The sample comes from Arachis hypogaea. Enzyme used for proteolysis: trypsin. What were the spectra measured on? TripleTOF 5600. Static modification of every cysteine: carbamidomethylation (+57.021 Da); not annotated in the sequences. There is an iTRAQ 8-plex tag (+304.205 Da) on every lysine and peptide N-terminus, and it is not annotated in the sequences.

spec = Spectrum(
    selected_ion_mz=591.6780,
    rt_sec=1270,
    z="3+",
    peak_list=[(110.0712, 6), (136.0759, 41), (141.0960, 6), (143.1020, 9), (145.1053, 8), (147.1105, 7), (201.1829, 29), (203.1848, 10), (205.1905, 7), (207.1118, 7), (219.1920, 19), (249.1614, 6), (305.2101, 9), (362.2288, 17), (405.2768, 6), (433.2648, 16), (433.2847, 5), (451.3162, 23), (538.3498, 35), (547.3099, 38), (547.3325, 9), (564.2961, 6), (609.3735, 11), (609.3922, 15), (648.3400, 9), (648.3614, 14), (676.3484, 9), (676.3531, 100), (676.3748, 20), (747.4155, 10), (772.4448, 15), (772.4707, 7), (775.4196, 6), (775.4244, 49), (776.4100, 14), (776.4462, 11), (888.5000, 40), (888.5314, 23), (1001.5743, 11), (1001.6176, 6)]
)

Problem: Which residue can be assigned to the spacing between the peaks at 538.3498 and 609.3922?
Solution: Spacing 71.0424 -> alanine (A), residue mass 71.0371.

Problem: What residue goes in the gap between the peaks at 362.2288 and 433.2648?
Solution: They sit 71.0360 apart, and that matches alanine (A) (residue mass 71.0371).

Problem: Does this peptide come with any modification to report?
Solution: No, none to report.

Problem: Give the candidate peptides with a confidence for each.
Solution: GANEVLLYASK (very high, 99%)

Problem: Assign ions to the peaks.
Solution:
136.0759  imm Y
305.2101  tag ion
362.2288  b1
405.2768  a2
433.2648  b2
451.3162  y1
538.3498  y2
547.3099  b3
609.3922  y3
648.3614  a4
676.3531  b4
772.4448  y4
775.4244  b5
888.5000  b6
1001.5743  b7

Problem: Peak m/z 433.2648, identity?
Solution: The signal at m/z 433.2648 is annotated b2: the first 2 residues (GA), charge 1+.